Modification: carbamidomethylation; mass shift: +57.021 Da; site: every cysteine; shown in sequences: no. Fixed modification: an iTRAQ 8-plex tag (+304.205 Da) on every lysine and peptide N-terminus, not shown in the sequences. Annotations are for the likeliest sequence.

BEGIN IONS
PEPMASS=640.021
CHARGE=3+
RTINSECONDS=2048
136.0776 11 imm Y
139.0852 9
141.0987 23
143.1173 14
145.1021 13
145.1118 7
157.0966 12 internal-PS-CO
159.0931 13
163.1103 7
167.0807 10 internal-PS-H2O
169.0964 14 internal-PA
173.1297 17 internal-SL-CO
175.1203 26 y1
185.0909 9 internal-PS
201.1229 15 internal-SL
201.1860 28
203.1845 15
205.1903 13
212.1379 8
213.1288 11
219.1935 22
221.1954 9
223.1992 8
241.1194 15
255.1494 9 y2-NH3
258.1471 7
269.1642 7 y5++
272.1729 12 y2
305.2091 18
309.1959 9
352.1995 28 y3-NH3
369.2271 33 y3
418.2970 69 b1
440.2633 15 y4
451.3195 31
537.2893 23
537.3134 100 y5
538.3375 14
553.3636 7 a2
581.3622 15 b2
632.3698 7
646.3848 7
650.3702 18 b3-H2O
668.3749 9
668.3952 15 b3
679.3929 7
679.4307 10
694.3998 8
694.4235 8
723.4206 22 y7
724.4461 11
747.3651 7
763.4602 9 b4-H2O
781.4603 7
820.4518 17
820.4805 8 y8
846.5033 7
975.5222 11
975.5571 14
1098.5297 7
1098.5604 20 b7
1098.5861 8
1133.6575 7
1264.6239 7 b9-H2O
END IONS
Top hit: IYSLSDDPSVPAPPR
Match probability: 90%
Modified residues: only the fixed ones
Molecular formula: C79[13C]7H136N21[15N]O27
Explained intensity: 52%
Bonds covered: 10 of 14
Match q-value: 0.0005
Observed mass: 1917.041 Da
Order not fixed by the main ion series: L4-D7, S9-V10

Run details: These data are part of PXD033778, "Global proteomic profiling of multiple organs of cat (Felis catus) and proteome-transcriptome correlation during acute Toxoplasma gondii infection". This sample is of Felis catus origin. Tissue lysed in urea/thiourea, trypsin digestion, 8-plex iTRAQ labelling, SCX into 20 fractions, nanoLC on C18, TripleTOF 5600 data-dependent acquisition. Sample conditions: time: 7 days post-infection. enzyme=trypsin. Acquisition instrument: TripleTOF 5600.